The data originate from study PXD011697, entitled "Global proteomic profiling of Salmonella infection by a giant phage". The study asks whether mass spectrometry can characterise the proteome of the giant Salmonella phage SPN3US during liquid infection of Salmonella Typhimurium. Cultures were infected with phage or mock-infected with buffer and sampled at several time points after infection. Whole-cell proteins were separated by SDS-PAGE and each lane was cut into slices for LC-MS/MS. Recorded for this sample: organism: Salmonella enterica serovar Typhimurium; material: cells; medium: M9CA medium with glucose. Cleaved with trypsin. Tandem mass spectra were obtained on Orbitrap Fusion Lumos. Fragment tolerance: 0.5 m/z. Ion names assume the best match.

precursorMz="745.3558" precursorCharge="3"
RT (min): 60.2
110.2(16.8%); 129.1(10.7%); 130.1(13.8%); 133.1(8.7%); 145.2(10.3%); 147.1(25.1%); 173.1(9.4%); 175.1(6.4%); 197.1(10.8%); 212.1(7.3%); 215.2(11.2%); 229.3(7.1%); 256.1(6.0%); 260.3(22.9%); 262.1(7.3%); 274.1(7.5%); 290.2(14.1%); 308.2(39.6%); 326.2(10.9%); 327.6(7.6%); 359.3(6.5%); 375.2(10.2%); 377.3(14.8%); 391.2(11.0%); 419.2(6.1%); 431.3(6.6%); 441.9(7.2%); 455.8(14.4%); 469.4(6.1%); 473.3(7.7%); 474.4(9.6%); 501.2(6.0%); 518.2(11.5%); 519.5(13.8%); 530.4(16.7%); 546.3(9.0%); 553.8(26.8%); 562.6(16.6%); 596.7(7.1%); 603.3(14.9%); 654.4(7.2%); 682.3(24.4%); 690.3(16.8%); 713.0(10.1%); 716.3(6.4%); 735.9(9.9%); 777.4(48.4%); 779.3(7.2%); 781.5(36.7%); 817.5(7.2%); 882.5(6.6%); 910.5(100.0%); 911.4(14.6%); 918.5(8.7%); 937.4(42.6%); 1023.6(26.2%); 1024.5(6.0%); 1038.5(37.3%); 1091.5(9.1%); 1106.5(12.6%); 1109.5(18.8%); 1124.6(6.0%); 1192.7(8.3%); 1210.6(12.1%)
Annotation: 110.2 [immonium H], 129.1 [y1-H2O], 130.1 [y1-NH3], 147.1 [y1], 260.3 [y2 or b5 2+], 290.2 [b3-H2O], 308.2 [b3], 359.3 [y3], 391.2 [b7 2+], 455.8 [b8 2+], 469.4 [y8 2+], 473.3 [y4], 501.2 [b5-H2O], 530.4 [y5], 546.3 [y10-H2O 2+], 553.8 [b10-H2O 2+], 682.3 [b6], 690.3 [y6], 777.4 [y7], 781.5 [b7], 882.5 [a8], 910.5 [b8], 911.4 [b8 isotope], 937.4 [y8], 1023.6 [b9], 1024.5 [b9 isotope], 1038.5 [y9], 1091.5 [y10-H2O], 1109.5 [y10], 1124.6 [b10], 1210.6 [y11]
Best candidate: GIHPNYVEITATC(cam)SC(cam)GNVIK selected as M+1
Certainty: 0.85
PTMs: carbamidomethylation on C13 and carbamidomethylation on C15 | Share of listed intensity explained: 68% | Cleavages seen: 14 of 19 | Order not fixed by the main ion series: G1-H3, P4-Y6, V18-I19